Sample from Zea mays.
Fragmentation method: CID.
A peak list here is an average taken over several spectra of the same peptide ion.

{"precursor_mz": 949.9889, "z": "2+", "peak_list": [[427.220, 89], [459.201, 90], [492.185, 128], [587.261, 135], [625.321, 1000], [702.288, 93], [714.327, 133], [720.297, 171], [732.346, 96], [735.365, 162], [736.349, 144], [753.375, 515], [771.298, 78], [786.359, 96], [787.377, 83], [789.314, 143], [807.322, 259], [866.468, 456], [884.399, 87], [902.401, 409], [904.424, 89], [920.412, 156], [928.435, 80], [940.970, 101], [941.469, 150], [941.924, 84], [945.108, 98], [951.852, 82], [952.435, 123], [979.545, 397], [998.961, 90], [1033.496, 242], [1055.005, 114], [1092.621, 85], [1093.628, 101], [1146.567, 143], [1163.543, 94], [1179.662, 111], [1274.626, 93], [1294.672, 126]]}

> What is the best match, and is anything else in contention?
STTSDLDSIIIQPTSIHA
Match confidence: 99%
Runners-up: none

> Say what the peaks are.
y6+ = 625.321, y7+ = 753.375, y8+ = 866.468, b9-H2O+ = 902.401, y9+ = 979.545, b8+ = 807.322, b10+ = 1033.496, b7+ = 720.297, y7-H2O+ = 735.365, b9+ = 920.412, precursor-NH3++ = 941.469, y7-NH3+ = 736.349, b8-H2O+ = 789.314, b11+ = 1146.567, b6-H2O+ = 587.261, b5+ = 492.185, y12+ = 1294.672, y11+ = 1179.662, precursor-H2O++ = 940.970, y10+ 13C = 1093.628, b7-H2O+ = 702.288, b12+ = 1274.626, y4+ = 427.220, y10+ = 1092.621

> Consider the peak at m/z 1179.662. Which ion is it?
m/z 1179.662 is identified as y11+, representing the last 11 residues (SIIIQPTSIHA), charge 1+.

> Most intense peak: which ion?
Identity of m/z 625.321: y6+ - the last 6 residues (PTSIHA), charge 1+.

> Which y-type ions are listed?
y4, y6, y7, y8, y9, y10, y11 and y12.

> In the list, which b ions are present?
b5, b7, b8, b9, b10, b11 and b12.